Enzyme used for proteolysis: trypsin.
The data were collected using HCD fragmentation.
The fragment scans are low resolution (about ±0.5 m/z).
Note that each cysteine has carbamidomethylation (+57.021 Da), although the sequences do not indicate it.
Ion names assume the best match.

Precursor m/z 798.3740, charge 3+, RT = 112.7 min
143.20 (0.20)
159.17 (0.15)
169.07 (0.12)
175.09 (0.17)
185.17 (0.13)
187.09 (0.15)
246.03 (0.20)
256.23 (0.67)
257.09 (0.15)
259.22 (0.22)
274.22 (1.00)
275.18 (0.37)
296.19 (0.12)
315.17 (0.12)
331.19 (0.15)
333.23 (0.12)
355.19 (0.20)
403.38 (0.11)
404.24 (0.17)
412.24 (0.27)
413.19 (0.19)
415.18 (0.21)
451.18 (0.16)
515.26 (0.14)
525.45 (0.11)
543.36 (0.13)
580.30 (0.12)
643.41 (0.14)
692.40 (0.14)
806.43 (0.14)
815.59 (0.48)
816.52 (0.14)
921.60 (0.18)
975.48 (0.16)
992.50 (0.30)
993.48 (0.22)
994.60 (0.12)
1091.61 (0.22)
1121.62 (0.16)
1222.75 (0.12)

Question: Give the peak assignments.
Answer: 256.23: b2, 992.50: y9, 412.24: b4, 993.48: y9 iso1, 1091.61: y10, 259.22: y2-NH3, 143.20: b1, 355.19: b3, 404.24: y4, 975.48: y9-NH3, 692.40: y6, 806.43: y7, 515.26: y5-NH3, 315.17: y3-H2O, 333.23: y3, 525.45: b5

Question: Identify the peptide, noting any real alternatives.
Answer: (+43.01)-VLVGLCIVNCMVDANCQAGEK, 85% or none of these, 15%

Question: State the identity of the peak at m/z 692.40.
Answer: m/z 692.40 represents y6, namely the last 6 residues (CQAGEK), charge 1+.